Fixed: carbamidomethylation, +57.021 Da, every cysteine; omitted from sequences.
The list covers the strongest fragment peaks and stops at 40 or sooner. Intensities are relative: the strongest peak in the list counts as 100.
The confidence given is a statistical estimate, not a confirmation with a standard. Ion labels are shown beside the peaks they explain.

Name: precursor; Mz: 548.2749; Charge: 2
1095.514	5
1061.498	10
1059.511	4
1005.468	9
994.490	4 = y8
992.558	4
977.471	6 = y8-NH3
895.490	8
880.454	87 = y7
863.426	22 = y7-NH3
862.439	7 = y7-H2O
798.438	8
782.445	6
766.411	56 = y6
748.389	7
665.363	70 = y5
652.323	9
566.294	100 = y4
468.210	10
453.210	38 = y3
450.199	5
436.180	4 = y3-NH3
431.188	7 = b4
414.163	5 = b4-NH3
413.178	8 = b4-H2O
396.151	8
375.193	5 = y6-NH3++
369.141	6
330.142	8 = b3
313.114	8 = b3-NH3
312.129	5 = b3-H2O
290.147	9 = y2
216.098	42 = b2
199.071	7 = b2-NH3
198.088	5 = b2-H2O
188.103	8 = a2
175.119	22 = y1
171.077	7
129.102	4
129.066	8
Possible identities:
- TNNTVLYDR | 99%
Chemical formula: C46H74N14O17 | Monoisotopic mass: 1094.5356 Da | Precursor mass error: -0.4 ppm | Explained intensity: 82% | Bonds covered: 8 of 8 | Observed mass: 1094.535 Da | Order taken from the database: none

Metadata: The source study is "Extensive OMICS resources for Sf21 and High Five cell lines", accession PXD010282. Species listed for the study: Spodoptera frugiperda and Trichoplusia ni. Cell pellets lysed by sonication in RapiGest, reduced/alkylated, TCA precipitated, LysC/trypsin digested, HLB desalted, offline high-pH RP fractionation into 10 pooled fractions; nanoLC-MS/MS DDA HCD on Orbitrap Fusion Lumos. Recorded for this sample: strain: High Five; material: cells; extract: tryptic peptides, high pH reversed-phase prefractionated; method: MaxQuant Andromeda peak list, HCD FTMS. Enzyme: trypsin. Note that fragments of known charge are reported as if singly charged.